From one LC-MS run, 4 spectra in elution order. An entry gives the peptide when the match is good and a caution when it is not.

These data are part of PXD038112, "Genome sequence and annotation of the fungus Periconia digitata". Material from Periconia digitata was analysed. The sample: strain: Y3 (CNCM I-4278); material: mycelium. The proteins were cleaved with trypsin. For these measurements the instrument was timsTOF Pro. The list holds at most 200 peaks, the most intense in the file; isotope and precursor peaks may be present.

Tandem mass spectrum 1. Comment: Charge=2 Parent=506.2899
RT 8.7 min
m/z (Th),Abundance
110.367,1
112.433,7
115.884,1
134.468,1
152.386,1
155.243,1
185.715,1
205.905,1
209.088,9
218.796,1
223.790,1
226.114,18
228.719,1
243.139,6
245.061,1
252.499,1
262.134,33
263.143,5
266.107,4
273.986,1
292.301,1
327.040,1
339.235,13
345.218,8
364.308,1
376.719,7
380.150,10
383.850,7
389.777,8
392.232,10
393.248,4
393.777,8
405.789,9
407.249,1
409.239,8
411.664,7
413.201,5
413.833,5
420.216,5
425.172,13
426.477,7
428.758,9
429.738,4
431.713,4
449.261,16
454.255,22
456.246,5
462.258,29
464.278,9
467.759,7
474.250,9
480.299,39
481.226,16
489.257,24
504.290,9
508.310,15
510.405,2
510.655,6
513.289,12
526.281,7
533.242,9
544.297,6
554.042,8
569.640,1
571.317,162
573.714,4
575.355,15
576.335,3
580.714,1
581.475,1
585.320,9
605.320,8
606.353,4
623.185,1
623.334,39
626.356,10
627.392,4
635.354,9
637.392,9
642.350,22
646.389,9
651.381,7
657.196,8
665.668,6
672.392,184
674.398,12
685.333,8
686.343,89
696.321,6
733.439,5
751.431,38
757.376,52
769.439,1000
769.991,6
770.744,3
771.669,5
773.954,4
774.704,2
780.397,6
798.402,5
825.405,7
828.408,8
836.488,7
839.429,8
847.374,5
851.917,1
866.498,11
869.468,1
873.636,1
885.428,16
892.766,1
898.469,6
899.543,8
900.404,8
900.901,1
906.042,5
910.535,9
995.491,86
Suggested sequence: NKPPITVDK (75%); or something else (25%)
Ion assignments: y7-NH3(2+) = 376.719, b4-NH3 = 420.216, y4 = 462.258, internal PPITV = 508.310, b6 = 651.381, y6 = 672.392, y7-H2O = 751.431, y7 = 769.439

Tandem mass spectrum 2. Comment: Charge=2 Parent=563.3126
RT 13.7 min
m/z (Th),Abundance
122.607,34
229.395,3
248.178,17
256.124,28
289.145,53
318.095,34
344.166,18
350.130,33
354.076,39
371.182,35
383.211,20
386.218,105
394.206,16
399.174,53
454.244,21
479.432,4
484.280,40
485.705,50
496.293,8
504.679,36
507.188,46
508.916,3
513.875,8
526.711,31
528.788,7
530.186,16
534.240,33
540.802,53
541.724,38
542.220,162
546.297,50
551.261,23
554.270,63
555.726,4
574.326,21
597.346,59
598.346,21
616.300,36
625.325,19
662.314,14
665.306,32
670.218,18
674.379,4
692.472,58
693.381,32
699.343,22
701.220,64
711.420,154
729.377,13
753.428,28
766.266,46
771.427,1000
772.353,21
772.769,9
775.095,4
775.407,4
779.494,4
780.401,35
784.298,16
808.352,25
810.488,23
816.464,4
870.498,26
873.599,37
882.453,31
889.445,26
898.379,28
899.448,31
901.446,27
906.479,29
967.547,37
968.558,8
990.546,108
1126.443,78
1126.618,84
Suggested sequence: ASPVPTANVAAK (45%); or something else (55%)
Ion assignments: b3 = 256.124, y8(2+) = 386.218, y10(2+) = 484.280, y7 = 674.379, y8-H2O = 753.428, y8 = 771.427, y9 = 870.498, y10 = 967.547, y10 iso1 = 968.558

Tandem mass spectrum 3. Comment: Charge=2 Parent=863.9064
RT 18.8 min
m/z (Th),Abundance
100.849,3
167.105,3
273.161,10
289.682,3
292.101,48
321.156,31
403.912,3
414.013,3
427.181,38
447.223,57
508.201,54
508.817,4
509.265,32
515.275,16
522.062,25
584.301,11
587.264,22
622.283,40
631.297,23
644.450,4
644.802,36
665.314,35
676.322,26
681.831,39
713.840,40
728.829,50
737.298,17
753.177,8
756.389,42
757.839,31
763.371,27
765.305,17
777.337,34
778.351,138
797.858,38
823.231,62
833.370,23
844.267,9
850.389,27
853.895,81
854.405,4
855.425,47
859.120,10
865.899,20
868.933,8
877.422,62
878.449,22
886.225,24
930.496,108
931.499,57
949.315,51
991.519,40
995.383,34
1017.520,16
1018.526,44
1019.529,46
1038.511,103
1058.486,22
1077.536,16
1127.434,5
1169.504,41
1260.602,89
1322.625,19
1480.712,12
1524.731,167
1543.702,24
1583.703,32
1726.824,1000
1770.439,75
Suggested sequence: none found

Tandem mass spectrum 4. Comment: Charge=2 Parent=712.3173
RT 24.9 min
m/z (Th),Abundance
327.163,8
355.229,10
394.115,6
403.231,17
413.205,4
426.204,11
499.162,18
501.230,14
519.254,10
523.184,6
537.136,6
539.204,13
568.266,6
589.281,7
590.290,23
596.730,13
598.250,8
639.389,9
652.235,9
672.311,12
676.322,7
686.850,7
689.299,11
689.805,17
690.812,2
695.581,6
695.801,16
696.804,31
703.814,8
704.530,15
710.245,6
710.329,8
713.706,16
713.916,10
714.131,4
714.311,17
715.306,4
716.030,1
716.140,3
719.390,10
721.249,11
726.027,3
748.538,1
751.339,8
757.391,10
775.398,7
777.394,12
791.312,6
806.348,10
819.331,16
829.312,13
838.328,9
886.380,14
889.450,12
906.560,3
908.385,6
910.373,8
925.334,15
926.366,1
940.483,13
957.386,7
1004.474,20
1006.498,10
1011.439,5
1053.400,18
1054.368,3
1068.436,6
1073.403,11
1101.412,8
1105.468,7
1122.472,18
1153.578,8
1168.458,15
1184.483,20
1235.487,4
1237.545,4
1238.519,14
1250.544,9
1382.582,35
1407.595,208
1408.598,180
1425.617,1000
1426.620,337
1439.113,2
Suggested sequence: not identified